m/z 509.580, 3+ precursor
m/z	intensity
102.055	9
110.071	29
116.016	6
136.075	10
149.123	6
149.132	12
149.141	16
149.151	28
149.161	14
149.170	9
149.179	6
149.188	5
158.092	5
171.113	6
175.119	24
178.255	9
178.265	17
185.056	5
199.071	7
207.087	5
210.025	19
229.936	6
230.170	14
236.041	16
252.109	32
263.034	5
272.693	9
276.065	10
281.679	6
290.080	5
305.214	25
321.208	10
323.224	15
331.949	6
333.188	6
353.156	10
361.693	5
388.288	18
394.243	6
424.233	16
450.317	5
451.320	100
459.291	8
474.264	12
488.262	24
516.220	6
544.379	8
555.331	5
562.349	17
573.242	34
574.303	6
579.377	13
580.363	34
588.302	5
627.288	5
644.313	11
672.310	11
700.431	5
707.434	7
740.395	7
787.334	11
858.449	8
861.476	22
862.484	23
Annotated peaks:
102.055 → E immonium
110.071 → H immonium
136.075 → Y immonium
252.109 → b2
281.679 → y2-H2O++
305.214 → intact tag
353.156 → b3
361.693 → y3-H2O++
451.320 → y1
516.220 → b4
562.349 → y2-H2O
573.242 → b5
580.363 → y2
644.313 → a6
672.310 → b6
740.395 → y3
787.334 → b7
ID: HNTYGVDC[+57.0215]EK[+304.2071]
Certainty: very strong, 99%
Other contenders: n/a
Modified residues: carbamidomethylation on C8 and a TMTpro tag on K10
Monoisotopic mass: 1525.7156 Da
Matched intensity: 42%
Bond coverage: 8 of 9
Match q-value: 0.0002
Species: Mus musculus
Order not shown by the fragments: H1-N2

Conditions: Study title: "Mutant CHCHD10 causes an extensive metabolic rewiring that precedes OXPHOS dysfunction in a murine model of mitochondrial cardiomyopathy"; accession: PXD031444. The material is from Mus musculus. Digestion was done with trypsin. MS instrument: Orbitrap Fusion Lumos | fragmentation: HCD.